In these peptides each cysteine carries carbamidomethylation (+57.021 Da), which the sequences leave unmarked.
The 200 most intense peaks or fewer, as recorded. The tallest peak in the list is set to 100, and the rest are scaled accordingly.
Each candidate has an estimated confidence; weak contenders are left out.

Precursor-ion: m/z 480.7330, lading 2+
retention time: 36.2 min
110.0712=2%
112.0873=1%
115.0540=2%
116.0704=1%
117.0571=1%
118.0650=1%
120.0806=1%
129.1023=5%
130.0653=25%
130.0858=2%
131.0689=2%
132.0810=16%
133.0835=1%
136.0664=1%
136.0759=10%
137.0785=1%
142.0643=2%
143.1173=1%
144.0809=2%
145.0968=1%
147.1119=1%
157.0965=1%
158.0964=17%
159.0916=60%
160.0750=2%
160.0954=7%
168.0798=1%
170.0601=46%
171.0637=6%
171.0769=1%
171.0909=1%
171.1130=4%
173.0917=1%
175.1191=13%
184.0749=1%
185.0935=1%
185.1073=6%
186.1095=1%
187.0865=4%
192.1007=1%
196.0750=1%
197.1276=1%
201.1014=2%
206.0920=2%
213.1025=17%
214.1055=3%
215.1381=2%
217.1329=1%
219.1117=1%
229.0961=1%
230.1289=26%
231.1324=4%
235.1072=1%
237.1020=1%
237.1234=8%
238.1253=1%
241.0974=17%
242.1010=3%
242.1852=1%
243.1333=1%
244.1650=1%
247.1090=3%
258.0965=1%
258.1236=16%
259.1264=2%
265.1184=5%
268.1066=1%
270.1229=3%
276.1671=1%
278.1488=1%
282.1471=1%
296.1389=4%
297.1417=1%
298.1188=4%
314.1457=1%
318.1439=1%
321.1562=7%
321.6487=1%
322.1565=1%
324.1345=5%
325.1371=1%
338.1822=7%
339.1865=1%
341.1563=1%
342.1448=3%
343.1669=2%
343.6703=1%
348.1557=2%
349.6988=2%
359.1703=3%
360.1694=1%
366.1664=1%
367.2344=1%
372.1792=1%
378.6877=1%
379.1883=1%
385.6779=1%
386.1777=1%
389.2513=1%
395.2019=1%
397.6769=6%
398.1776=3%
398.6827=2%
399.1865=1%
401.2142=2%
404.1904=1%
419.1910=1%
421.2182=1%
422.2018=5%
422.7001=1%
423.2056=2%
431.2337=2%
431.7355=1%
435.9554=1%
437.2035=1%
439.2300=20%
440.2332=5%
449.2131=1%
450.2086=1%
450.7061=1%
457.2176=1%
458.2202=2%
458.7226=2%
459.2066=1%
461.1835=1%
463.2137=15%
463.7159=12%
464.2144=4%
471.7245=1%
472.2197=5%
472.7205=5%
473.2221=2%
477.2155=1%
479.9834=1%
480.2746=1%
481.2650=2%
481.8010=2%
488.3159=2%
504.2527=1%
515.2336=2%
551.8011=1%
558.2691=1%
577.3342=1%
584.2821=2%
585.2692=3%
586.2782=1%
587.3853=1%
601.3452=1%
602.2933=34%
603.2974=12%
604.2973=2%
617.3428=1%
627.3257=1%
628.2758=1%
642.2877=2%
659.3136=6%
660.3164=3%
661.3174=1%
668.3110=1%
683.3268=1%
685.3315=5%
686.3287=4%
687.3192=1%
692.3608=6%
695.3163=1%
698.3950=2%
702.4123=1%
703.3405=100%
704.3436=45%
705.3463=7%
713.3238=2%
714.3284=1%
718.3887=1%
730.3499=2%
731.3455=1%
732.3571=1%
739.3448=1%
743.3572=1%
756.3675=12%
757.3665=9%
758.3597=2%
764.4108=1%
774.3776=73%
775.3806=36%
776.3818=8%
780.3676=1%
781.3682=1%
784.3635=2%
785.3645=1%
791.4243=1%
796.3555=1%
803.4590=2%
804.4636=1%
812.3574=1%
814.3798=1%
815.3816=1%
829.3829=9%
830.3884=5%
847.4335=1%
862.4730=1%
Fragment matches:
* 175.1191 = y1 +R
* 338.1822 = y2 +Y
* 439.2300 = y3 +T
* 602.2933 = y4 +Y
* 703.3405 = y5 +T
* 774.3776 = y6 +A
* 258.1236 = b2 +WA
* 359.1703 = b3 +T
* 321.1562 = y2-NH3
* 421.2182 = y3-H2O
* 422.2018 = y3-NH3
* 584.2821 = y4-H2O
* 585.2692 = y4-NH3
* 685.3315 = y5-H2O
* 343.1669 = y5-H2O++
* 756.3675 = y6-H2O
* 378.6877 = y6-H2O++
* 230.1289 = a2
* 471.7245 = prec-H2O++
* 472.2197 = prec-NH3++
* 145.0968 = internal-AT-CO
* 173.0917 = internal-AT
* 237.1234 = internal-TY-CO
* 247.1090 = internal-TY-H2O
* 265.1184 = internal-TY
* 348.1557 = internal-TYT-H2O
* 366.1664 = internal-TYT
* 437.2035 = internal-ATYT
* 112.0873 = imm. R-NH3
* 136.0759 = imm. Y
* 159.0916 = imm. W
* 137.0785 = imm. Y isotope
* 160.0954 = imm. W isotope
* 231.1324 = a2 isotope
* 238.1253 = internal-TY-CO isotope
* 259.1264 = b2 isotope
* 322.1565 = y2-NH3 isotope
* 339.1865 = y2 isotope
* 343.6703 = y5-H2O++ isotope
* 379.1883 = y6-H2O++ isotope
* 423.2056 = y3-NH3 isotope
* 440.2332 = y3 isotope
* 472.7205 = prec-NH3++ isotope
* 473.2221 = prec-NH3++ 2nd isotope
* 586.2782 = y4-NH3 isotope
* 603.2974 = y4 isotope
* 604.2973 = y4 2nd isotope
* 686.3287 = y5-H2O isotope
* 704.3436 = y5 isotope
* 705.3463 = y5 2nd isotope
* 757.3665 = y6-H2O isotope
* 775.3806 = y6 isotope
* 776.3818 = y6 2nd isotope
Likeliest peptide: WATYTYR (confidence 0.99)
Cleavages seen: 6 of 6 | Protein: Apelin receptor (APLNR, P35414) | Residues: 85-91 | Species: Homo sapiens

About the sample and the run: Sample source (organism): Homo sapiens. Note that fragmentation was by HCD.